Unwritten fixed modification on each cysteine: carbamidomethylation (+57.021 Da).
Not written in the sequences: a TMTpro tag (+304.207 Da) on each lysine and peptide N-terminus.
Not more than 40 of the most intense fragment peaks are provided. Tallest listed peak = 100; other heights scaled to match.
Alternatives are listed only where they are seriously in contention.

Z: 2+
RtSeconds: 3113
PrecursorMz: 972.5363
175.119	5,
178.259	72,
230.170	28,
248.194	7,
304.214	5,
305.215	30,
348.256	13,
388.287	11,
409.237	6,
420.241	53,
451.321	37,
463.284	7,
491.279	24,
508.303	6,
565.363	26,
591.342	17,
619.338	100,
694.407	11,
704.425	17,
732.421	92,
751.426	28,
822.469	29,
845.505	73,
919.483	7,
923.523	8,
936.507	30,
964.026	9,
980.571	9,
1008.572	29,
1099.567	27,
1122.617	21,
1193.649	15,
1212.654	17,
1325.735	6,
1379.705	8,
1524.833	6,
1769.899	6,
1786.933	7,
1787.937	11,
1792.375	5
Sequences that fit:
  DAQILYNAGENK | 0.99
Calculated monoisotopic mass: 1943.0609 Da
Precursor mass error: -1.5 ppm
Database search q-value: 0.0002
Taxon: Mus musculus
Order not fixed by the main ion series: none
Peak identities: 619.338 (b3), 732.421 (b4), 845.505 (b5), 420.241 (b1), 451.321 (y1), 305.215 (intact tag), 936.507 (y6), 822.469 (y5), 1008.572 (b6), 751.426 (y4), 1099.567 (y7), 565.363 (y2), 491.279 (b2), 1122.617 (b7), 704.425 (a4), 1212.654 (y8), 591.342 (a3), 1193.649 (b8), 694.407 (y3), 980.571 (a6), 964.026 (parent-NH3^2+), 1379.705 (b10), 919.483 (y6-NH3), 463.284 (a2), 1325.735 (y9), 1524.833 (y11)

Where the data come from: The material is from Mus musculus. Recorded for this sample: material: heart. Proteolytic enzyme: trypsin. Instrument used: Orbitrap Fusion Lumos. Fragmentation used: HCD.